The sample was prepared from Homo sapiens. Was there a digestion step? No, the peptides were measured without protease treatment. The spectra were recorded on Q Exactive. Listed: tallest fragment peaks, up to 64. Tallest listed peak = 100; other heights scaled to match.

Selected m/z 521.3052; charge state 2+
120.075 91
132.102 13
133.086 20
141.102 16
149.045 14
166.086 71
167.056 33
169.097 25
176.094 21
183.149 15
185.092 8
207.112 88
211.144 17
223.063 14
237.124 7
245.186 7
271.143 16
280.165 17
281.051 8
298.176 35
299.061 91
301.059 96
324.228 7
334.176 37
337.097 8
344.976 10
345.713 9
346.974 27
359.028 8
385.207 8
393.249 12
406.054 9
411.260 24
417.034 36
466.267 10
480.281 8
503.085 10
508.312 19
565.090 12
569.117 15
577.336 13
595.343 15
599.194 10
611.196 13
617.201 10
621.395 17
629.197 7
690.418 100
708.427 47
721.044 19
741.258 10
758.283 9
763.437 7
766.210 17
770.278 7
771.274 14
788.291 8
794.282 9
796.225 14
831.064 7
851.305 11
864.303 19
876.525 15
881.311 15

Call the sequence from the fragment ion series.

In neutral form, the 2+ precursor at m/z 521.3052 has a mass of 1040.596 Da.

y series, read from the C-terminus, starting from water plus a proton (19.018):
y1 166.086: +147.068 = F
y2 237.124: +71.038 = A
y3 334.176: +97.052 = P
Remainder from the last y ion to MH+: 707.43 = a gap, left open

In the b series, reading runs from the N-terminus and begins at a proton (1.007):
b2 211.144: +210.137 = a gap that could be L/I + P
b3 324.228: +113.084 = L/I
b4 411.260: +87.032 = S
b5 508.312: +97.052 = P
b6 621.395: +113.083 = L/I
b7 708.427: +87.032 = S
b9 876.525: +168.098 = a gap that could be A + P
From the last b ion to the whole peptide (MH+, less water): 147.07 = F

Putting the steps together: [gap 210.137]LSPLSPAF. This is not a full sequence. L = Leu or Ile.

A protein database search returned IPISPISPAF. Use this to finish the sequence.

Gap 210.137 -> IP (210.137)
Whole peptide: calculated 1040.591 Da, measured 1040.596.

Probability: 99%
Peak labels:
b7-H2O+ 690.418
y1+ 166.086
b7+ 708.427
y3+ 334.176
internal-PIS 298.176
b4+ 411.260
b5+ 508.312
internal-PIS-H2O 280.165
b2+ 211.144
b6+ 621.395
internal-PISPIS 595.343
b9+ 876.525
a2+ 183.149
b4-H2O+ 393.249
internal-PISPA 466.267
internal-SPIS 385.207
y2+ 237.124
b3+ 324.228